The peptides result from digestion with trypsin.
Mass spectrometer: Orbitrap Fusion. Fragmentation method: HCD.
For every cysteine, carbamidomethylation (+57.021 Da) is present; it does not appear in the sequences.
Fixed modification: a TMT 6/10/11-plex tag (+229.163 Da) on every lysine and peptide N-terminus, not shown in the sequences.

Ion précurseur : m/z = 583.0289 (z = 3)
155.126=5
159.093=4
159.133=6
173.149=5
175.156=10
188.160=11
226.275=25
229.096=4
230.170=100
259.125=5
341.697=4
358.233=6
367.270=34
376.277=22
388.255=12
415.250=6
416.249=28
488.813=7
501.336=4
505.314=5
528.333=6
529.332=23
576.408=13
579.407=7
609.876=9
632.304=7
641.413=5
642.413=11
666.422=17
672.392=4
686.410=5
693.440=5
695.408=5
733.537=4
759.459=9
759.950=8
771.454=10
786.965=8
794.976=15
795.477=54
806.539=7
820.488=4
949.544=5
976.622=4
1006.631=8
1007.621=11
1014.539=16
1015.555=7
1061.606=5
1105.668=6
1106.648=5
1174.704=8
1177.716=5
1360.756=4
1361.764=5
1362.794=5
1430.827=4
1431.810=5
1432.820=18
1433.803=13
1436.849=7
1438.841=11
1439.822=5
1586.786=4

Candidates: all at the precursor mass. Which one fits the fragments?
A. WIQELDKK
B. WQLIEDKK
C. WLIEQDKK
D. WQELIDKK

C
Matched b and y ions per candidate: 9 for A, 7 for B, 14 for C and 7 for D.

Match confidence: 99%
Fragment ions: Imm-W at 159.093, intact tag at 230.170, y2²⁺ at 367.270, y1 at 376.277, a1 at 388.255, b1 at 416.249, y4²⁺ at 488.813, a2 at 501.336, b2 at 529.332, y6²⁺ at 609.876, b3 at 642.413, y7²⁺ at 666.422, b7²⁺ at 686.410, y2 at 733.537, b4 at 771.454, y4 at 976.622, b6 at 1014.539, y5 at 1105.668